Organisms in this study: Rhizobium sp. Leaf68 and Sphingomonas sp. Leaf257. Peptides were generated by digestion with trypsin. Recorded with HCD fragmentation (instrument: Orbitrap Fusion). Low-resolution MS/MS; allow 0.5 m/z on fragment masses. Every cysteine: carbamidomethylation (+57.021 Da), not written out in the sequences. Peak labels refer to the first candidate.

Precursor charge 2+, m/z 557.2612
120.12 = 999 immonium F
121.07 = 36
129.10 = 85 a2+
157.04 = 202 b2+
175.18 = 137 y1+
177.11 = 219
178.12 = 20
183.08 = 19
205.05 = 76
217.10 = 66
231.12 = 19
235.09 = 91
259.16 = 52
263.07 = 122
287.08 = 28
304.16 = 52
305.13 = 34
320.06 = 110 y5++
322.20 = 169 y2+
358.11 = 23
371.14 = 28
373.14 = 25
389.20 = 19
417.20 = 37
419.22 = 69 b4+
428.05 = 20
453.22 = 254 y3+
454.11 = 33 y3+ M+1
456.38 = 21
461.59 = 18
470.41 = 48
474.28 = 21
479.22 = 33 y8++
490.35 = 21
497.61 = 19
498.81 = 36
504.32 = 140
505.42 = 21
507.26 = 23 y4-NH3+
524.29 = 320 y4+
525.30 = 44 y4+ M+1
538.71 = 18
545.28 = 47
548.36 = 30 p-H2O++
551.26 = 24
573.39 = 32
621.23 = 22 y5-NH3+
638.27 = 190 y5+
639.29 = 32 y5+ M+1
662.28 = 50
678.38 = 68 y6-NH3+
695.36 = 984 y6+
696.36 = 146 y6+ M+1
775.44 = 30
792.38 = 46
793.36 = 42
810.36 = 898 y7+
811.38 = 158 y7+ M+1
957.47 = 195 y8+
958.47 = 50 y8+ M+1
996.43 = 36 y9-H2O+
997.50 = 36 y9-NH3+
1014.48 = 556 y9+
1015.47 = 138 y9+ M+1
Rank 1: VGFDGNAMFR
Confidence in the match: 99%
Runners-up: none close
Mods: none
Monoisotopic mass: 1112.5073 Da
Mass error: +0.5 ppm
Bonds covered: 9 of 9
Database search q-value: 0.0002
Protein match: Succinate--CoA ligase [ADP-forming] subunit beta (sucC, A0A147IW44)
Position in protein: 226-235
Neutral mass: 1112.508 Da